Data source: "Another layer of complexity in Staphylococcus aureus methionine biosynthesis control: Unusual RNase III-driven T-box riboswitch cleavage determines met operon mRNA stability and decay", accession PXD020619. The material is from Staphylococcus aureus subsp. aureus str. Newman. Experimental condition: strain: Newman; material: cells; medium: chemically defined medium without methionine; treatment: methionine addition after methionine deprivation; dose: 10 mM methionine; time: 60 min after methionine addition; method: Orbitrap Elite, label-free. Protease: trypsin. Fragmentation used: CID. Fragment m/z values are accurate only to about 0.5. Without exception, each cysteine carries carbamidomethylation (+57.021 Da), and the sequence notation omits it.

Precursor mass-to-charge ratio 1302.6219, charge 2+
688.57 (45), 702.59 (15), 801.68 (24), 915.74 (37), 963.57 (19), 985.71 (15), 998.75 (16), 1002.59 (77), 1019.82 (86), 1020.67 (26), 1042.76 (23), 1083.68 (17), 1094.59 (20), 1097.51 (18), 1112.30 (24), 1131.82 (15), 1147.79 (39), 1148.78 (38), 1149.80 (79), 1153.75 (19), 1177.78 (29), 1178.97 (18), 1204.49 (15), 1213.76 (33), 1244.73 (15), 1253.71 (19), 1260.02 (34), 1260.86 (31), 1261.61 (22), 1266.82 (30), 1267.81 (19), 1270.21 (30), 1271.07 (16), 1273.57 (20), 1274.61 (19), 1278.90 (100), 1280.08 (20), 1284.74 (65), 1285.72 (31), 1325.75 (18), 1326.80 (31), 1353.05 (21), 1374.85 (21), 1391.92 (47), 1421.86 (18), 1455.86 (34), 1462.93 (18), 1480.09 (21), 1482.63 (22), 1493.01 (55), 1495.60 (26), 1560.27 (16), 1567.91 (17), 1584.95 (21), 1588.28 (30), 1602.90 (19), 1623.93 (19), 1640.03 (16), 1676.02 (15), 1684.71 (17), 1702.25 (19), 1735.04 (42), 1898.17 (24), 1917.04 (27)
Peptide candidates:
1) EYLDWYNQTLEFSNLSNNVVR | very high, 99%
Modifications: none; Calculated mass: 2603.2292 Da; Matched intensity: 44%; Precursor neutral mass: 2603.229 Da
Ions assigned:
y(6): 688.57
y(7): 801.68
y(8): 915.74
y(9)-17: 985.71
y(9): 1002.59
y(17)^2: 1042.76
b(8)-18: 1094.59
y(10)-18: 1131.82
y(10): 1149.80
b(9): 1213.76
y(11): 1278.90
y(11) isotope: 1280.08
b(10): 1326.80
y(12)-17: 1374.85
y(12): 1391.92
b(11): 1455.86
y(13): 1493.01
b(12)-18: 1584.95
b(12): 1602.90
y(15): 1735.04
y(16): 1898.17
b(15): 1917.04